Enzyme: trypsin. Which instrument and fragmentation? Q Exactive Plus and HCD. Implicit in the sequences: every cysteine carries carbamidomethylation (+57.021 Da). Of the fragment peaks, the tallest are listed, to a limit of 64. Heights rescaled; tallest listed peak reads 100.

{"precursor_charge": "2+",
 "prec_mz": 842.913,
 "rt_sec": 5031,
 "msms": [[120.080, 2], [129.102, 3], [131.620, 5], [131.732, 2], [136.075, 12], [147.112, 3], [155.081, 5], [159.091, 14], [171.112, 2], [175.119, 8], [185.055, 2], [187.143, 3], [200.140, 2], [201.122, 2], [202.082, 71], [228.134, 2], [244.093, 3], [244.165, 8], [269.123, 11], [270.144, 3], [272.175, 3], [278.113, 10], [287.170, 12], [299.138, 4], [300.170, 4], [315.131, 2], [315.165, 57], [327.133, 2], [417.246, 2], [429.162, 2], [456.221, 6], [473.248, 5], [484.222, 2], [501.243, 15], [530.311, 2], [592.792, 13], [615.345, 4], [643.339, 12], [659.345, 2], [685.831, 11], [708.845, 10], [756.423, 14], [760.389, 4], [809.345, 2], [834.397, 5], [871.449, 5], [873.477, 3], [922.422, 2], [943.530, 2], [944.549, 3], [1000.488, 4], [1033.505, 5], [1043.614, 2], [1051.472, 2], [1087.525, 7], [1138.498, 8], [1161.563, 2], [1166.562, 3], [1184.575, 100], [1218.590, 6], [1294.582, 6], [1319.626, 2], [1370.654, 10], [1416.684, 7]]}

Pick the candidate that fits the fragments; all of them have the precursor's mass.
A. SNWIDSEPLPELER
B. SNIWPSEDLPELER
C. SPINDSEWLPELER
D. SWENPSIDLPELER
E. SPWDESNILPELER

B, that is, SNIWPSEDLPELER. Matched b and y ions by option: 8 for A, 14 for B, 4 for C, 5 for D and 4 for E.

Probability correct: 0.99
Ion assignments:
- y1+, 175.12
- y3+, 417.25
- y5+, 643.34
- y6+, 756.42
- y7+, 871.45
- y8+, 1000.49
- y9+, 1087.53
- y10+, 1184.58
- y10++, 592.79
- y11+, 1370.65
- y11++, 685.83
- b2+, 202.08
- b3+, 315.17
- b4+, 501.24
- y10-H2O+, 1166.56
- b2-NH3+, 185.06
- b4-NH3+, 484.22
- a3+, 287.17
- a4+, 473.25
- p-NH3++, 834.40
- int(NI-CO), 200.14
- int(NI), 228.13
- int(IW-CO), 272.18
- int(IW), 300.17
- int(PSED), 429.16
- imm. W, 159.09